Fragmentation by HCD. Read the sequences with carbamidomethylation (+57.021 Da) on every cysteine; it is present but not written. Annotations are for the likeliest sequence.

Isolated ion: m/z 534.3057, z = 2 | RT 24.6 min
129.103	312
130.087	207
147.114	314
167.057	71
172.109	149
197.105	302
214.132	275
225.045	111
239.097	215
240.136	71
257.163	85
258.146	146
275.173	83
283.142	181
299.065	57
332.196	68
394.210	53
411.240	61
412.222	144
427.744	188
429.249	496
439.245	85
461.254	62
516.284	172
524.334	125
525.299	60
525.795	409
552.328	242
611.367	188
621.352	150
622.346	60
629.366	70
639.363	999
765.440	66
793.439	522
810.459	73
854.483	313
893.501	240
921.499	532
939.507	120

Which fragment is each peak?
y(1)-H2O at 129.103, y(1)-NH3 at 130.087, y(1) at 147.114, b(2)-NH3 at 197.105, b(2) at 214.132, y(2)-H2O at 257.163, y(2)-NH3 at 258.146, y(2) at 275.173, internal PGQ at 283.142, y(3) at 332.196, y(4)-H2O at 411.240, y(4)-NH3 at 412.222, y(8)^2+ at 427.744, y(4) at 429.249, b(4) at 439.245, b(9)^2+ at 461.254, y(5) at 516.284, a(5) at 524.334, precursor-H2O^2+ at 525.299, precursor-NH3^2+ at 525.795, b(5) at 552.328, a(6) at 611.367, b(6)-H2O at 621.352, y(6) at 629.366, b(6) at 639.363, a(8) at 765.440, b(8) at 793.439, y(8) at 854.483, a(9) at 893.501, b(9) at 921.499

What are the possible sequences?
GRPQLSPGQK [99%]

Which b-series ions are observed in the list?
b2, b4, b5, b6, b8 and b9.

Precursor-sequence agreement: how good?
The error is +8.0 ppm, given a calculated m/z of 534.3014.